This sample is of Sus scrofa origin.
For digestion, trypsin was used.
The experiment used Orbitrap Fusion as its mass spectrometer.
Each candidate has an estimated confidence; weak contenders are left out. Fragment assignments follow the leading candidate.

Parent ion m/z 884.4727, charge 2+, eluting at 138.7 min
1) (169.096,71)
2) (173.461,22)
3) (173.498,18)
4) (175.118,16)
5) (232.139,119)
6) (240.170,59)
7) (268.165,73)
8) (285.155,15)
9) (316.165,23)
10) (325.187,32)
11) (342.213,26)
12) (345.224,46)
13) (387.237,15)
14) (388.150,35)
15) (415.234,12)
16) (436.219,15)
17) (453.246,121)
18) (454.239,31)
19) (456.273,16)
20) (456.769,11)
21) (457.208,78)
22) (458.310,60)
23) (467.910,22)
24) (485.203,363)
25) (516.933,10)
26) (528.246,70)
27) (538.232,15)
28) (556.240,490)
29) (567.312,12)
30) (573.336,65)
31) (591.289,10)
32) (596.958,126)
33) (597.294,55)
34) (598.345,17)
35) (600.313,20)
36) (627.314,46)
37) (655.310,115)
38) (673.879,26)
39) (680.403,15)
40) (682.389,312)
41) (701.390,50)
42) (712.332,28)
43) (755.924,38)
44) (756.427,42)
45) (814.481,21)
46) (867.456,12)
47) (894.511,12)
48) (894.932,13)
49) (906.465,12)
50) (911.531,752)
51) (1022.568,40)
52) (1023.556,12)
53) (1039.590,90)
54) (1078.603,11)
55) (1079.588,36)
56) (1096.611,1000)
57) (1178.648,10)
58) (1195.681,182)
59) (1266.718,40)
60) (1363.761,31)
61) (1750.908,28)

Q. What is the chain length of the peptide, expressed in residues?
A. Its length is 16 residues.

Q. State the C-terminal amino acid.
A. That is arginine (R).

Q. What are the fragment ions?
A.
y_1 +R: 175.118
y_2 +G: 232.139
y_3 +L: 345.224
y_4 +L: 458.310
y_5 +D: 573.336
y_6 +Q: 701.390
y_7 +L: 814.481
y_8 +P: 911.531
y_8++: 456.273
y_9 +Q: 1039.590
y_10 +G: 1096.611
y_11 +V: 1195.681
y_11++: 598.345
y_12 +A: 1266.718
y_13 +P: 1363.761
y_13++: 682.389
y_14++ +F: 755.924
y_8-NH3: 894.511
y_9-NH3: 1022.568
y_10-H2O: 1078.603
y_10-NH3: 1079.588
y_11-NH3: 1178.648
y_13-NH3++: 673.879
b_3-NH3: 388.150
b_4-NH3: 485.203
b_5-NH3: 556.240
b_6-NH3: 655.310
b_7-NH3: 712.332
int PA: 169.096
int PAV: 268.165
int VGQ: 285.155
int FPA: 316.165
int PAVG: 325.187
int FPAV: 415.234
int PAVGQ: 453.246
int PLQDL: 567.312
int PLQDLL: 680.403
y_14++ 13C: 756.427

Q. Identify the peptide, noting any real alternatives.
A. QEFPAVGQPLQDLLGR
Chance of being right: 99%

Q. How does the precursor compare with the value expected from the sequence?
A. The m/z calculates to 884.4730, so the error is -0.4 ppm.

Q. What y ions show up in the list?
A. y1, y2, y3, y4, y5, y6, y7, y8, y9, y10, y11, y12, y13 and y14.

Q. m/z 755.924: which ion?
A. Ion y_14++ is the peak at m/z 755.924: the last 14 residues (FPAVGQPLQDLLGR), charge 2+.

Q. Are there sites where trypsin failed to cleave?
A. None present.